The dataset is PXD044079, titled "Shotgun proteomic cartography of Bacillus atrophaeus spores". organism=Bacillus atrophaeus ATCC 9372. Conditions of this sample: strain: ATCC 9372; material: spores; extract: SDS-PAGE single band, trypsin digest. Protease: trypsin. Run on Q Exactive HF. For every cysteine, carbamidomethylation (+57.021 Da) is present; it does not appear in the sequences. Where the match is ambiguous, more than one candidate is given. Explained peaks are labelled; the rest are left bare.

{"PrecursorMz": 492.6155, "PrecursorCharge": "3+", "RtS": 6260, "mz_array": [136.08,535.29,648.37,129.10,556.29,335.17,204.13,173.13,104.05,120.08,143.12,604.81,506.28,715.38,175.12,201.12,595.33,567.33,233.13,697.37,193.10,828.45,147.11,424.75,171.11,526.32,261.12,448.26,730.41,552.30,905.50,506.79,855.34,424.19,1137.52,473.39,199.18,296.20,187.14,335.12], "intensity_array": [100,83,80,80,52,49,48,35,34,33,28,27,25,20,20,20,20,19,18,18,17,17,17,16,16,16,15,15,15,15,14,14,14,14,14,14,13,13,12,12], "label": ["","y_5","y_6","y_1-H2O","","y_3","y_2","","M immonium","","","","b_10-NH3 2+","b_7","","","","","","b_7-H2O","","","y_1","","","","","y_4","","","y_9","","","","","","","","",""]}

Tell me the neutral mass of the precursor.
It comes to 1474.825 Da, via (m/z − 1.00728) × 3.

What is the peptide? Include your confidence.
{"IKMPTSGLLSLMGK": "99%"}

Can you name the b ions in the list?
b7.

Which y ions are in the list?
y1, y2, y3, y4, y5, y6 and y9.